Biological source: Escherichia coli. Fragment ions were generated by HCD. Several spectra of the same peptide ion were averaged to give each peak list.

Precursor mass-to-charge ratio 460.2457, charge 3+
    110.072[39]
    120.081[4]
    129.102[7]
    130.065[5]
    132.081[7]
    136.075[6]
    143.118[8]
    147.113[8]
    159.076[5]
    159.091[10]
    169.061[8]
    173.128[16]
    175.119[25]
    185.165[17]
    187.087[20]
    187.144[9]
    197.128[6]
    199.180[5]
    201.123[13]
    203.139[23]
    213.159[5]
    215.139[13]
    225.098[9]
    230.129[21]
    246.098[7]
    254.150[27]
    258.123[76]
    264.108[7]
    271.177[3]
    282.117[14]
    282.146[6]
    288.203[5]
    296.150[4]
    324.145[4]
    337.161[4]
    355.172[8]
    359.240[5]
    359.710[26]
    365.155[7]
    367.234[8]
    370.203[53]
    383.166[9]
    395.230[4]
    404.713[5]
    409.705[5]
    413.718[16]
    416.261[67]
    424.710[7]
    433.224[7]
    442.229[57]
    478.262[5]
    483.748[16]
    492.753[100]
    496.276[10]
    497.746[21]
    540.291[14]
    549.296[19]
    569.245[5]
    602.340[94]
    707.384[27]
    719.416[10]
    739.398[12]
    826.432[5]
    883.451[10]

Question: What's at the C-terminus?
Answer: That is arginine (R).

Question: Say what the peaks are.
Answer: immonium H = 110.072 | int(TG) = 159.076 | immonium W = 159.091 | b2 = 169.061 | y1 = 175.119 | int(LT-CO) = 187.144 | int(LT-H2O) = 197.128 | int(LT) = 215.139 | int(SH) = 225.098 | a3 = 254.150 | int(GSH-H2O) = 264.108 | y2-NH3 = 271.177 | int(GSH) = 282.117 | b3 = 282.146 | y2 = 288.203 | int(HW-CO) = 296.150 | int(HW) = 324.145 | y3 = 359.240 | a4 = 367.234 | y6^2 = 370.203 | int(TGSH) = 383.166 | b4 = 395.230 | y7-H2O^2 = 404.713 | y7^2 = 413.718 | y4 = 416.261 | y8-H2O^2 = 433.224 | y8^2 = 442.229 | b5-H2O = 478.262 | y9-H2O^2 = 483.748 | y9^2 = 492.753 | b5 = 496.276 | y10-H2O^2 = 540.291 | y10^2 = 549.296 | y5 = 602.340 | y6 = 739.398 | y7 = 826.432 | y8 = 883.451

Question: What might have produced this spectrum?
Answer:
#1 E[-18.0106]GILTGSHWGAIR, very high

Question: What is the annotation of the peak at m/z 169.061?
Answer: That's b2 at m/z 169.061, in other words the first 2 residues (EG), charge 1+.